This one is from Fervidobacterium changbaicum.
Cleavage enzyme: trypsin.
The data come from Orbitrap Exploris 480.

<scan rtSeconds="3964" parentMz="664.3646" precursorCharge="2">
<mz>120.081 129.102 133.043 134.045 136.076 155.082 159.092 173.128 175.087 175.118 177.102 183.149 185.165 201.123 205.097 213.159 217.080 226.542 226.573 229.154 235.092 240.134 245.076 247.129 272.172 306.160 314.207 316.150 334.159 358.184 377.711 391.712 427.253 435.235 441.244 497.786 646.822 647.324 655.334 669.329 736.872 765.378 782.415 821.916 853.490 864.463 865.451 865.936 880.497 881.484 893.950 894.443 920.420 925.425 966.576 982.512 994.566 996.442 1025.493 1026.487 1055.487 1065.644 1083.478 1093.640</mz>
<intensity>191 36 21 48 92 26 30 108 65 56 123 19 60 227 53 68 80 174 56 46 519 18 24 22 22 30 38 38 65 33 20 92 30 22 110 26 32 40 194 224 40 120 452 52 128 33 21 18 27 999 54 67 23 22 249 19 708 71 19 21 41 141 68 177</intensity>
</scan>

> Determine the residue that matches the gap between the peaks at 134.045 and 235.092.
The residue matching the gap of 101.047 is threonine (T), residue mass 101.048.

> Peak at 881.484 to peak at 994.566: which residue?
For a gap of 113.082, the match is leucine or isoleucine (L/I), with residue mass 113.084.

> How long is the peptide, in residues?
12 residues long.

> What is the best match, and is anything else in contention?
1. NSRPVDLVIVTD	0.99

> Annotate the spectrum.
134.045 [y1], 173.128 [int(VT-28)], 185.165 [int(LV-28)], 201.123 [int(VT)], 213.159 [int(LV)], 217.080 [y2-18], 235.092 [y2], 314.207 [int(IVT)], 316.150 [y3-18], 334.159 [y3], 358.184 [b3], 391.712 [b7^2+], 427.253 [int(VDLV)], 441.244 [b8^2+], 497.786 [b9^2+], 669.329 [b6], 782.415 [b7], 853.490 [a8], 864.463 [b8-17], 881.484 [b8], 966.576 [a9], 994.566 [b9], 1065.644 [a10], 1093.640 [b10]

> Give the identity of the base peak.
m/z 881.484 is labelled b8, which refers to the first 8 residues (NSRPVDLV), charge 1+.

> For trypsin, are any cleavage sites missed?
The peptide contains none.

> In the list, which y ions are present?
y1, y2 and y3.

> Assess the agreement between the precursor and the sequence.
Compared with the calculated m/z (664.3644), the error amounts to +0.2 ppm.